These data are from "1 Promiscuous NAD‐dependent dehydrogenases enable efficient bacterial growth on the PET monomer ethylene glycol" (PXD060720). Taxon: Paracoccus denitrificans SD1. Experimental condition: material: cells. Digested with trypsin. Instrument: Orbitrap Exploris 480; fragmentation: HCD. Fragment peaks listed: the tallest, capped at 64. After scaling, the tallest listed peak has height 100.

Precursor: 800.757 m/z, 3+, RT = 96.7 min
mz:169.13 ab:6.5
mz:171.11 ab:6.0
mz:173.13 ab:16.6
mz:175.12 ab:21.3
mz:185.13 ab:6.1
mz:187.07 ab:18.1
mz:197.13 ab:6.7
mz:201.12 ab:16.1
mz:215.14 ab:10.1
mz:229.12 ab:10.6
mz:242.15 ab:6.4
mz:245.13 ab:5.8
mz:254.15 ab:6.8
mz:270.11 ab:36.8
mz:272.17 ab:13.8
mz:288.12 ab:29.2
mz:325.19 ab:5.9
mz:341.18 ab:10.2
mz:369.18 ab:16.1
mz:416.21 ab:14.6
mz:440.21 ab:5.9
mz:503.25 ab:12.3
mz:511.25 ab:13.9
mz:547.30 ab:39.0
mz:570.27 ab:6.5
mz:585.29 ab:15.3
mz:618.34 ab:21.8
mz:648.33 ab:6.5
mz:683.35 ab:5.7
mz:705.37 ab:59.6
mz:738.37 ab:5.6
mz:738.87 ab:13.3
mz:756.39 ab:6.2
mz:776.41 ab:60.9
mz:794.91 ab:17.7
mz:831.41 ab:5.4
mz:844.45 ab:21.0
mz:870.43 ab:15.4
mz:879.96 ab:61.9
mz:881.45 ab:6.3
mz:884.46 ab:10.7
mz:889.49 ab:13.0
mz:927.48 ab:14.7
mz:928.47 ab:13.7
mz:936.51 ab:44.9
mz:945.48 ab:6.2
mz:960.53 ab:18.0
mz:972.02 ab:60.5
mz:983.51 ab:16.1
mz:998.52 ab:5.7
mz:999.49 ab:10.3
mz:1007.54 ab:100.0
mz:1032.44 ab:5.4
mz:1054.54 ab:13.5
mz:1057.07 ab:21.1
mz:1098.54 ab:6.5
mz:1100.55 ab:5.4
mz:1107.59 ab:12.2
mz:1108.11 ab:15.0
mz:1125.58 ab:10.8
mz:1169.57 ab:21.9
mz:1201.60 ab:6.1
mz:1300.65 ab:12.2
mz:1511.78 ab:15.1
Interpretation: GETVAALAVIRDEDALASAGAMLR
Reliability: confident
Mods: none
Monoisotopic mass: 2399.2479 Da
Bond coverage: 16 of 23
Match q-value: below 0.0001
Identified fragments: 175.12 [y_1], 547.30 [y_5], 618.34 [y_6], 705.37 [y_7], 776.41 [y_8], 889.49 [y_9], 960.53 [y_10], 738.37 [y_14++], 794.91 [y_15++], 844.45 [y_16++], 879.96 [y_17++], 936.51 [y_18++], 972.02 [y_19++], 1007.54 [y_20++], 1057.07 [y_21++], 1107.59 [y_22++], 187.07 [b_2], 288.12 [b_3], 1511.78 [b_15], 756.39 [b_15++], 927.48 [b_19++], 998.52 [y_20-H2O++], 270.11 [b_3-H2O], 369.18 [b_4-H2O], 440.21 [b_5-H2O], 511.25 [b_6-H2O], 171.11 [internal VA], 173.13 [internal TV-CO], 185.13 [internal AL], 201.12 [internal TV], 242.15 [internal VAA]